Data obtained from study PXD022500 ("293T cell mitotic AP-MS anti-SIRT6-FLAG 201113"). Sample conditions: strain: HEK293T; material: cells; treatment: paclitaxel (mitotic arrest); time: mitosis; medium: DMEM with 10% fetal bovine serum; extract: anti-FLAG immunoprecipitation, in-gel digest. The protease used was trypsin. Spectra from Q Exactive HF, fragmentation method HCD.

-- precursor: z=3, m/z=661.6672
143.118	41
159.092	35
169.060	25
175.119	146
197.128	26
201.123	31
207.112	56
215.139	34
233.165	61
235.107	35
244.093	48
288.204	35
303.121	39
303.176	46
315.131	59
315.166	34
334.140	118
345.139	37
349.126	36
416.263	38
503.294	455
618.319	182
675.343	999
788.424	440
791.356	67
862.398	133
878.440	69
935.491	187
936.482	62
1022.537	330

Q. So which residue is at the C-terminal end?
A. Arginine, written R.

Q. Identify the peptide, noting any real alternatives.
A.
  FGEITNEAVSFLGDSLQR | confident, 99%

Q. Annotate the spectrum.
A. 175.12 [y1]; 197.13 [int IT-H2O]; 201.12 [int SL]; 207.11 [int SF-CO]; 215.14 [int IT]; 235.11 [int SF]; 244.09 [int NE]; 303.18 [y2]; 315.13 [int NEA]; 334.14 [b3]; 345.14 [int TNE]; 416.26 [y3]; 503.29 [y4]; 618.32 [y5]; 675.34 [y6]; 788.42 [y7]; 791.36 [b7]; 862.40 [b8]; 935.49 [y8]; 1022.54 [y9]

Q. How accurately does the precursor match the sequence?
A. The deviation from the calculated m/z of 661.6654 is +2.6 ppm.

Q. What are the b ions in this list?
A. b3, b7 and b8.